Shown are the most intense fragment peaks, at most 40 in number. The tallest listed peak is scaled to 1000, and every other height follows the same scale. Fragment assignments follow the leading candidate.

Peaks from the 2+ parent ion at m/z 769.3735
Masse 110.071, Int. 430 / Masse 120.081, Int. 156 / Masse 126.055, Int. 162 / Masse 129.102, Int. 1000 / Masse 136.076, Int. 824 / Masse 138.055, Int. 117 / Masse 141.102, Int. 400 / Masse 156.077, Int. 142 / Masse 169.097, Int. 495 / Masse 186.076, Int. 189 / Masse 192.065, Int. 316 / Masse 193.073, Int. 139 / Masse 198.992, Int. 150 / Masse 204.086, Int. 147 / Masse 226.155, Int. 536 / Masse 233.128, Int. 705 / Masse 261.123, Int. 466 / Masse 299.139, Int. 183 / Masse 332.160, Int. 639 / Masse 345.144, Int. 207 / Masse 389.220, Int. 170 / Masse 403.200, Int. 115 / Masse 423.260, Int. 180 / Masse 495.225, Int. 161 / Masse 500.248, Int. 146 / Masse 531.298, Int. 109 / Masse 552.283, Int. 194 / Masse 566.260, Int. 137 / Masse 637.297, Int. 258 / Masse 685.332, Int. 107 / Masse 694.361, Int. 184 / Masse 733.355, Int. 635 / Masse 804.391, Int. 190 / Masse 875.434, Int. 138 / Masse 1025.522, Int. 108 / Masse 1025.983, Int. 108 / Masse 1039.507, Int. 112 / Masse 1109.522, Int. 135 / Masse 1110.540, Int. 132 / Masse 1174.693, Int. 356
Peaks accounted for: 136.076 Y immonium, 141.102 a2, 169.097 b2, 332.160 internal APY, 345.144 y2, 389.220 internal PKY, 403.200 internal APYA, 495.225 internal PYAY, 500.248 b5, 552.283 internal PKYY, 566.260 internal PYAYA, 637.297 internal PYAYAA, 685.332 y11^2, 733.355 y5, 804.391 y6, 875.434 y7, 1109.522 y9
Potential peptides: {"PAPYAYAAPKYYY": "99%"}
Molecular formula: C78H100N14O19 | Calculated monoisotopic mass: 1536.7289 Da | Error: +2.3 ppm | Explained intensity: 45% | Bonds covered: 7 of 12 | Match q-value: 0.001 | Protein: Adhesive plaque matrix protein-like (LOC103514031, A0A1S4EHC4) | Position in protein: 477-489 | Observed mass: 1536.732 Da | Order taken from the database: P1-A2, P3-Y4, P9-Y11

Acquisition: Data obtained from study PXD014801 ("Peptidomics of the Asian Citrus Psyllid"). The sample is from Diaphorina citri. The study develops methods to extract endogenous peptides from the Asian citrus psyllid, the insect vector of the bacteria causing Huanglongbing, and describes its native peptidome with a focus on candidate neuropeptides. Phenol, chloroform/methanol and TCA/acetone extraction methods were compared. Digestion protocol: none (no protease). The measurements were made on Orbitrap Fusion Lumos.